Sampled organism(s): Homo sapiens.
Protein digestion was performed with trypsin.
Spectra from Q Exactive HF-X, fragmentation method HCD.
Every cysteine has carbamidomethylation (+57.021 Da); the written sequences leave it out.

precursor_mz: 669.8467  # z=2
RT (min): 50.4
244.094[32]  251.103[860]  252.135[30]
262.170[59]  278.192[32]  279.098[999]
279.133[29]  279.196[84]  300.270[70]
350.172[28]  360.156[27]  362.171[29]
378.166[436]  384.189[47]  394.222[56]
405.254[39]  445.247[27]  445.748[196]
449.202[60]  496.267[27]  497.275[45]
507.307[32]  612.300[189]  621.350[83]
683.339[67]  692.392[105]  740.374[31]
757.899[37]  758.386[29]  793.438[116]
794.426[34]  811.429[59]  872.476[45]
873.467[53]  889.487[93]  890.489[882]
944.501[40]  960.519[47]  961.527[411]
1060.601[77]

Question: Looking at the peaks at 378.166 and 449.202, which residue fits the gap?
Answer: Gap 71.036: alanine (A), residue mass 71.037.

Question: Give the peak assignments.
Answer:
internal DQ 244.094
a2 251.103
y2-NH3 262.170
b2 279.098
y2 279.196
a3 350.172
b3-H2O 360.156
b3 378.166
internal PTAN 384.189
y3 394.222
y8^2+ 445.748
b4 449.202
internal PTANL 497.275
y4 507.307
internal PTANLD 612.300
y5 621.350
y6 692.392
y7 793.438
y8-H2O 872.476
y8-NH3 873.467
y8 890.489
y9-NH3 944.501
y9 961.527
y10 1060.601

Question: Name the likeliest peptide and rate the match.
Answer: DYVAPTANLDQK[Label:2H(4)]
Confidence: 99%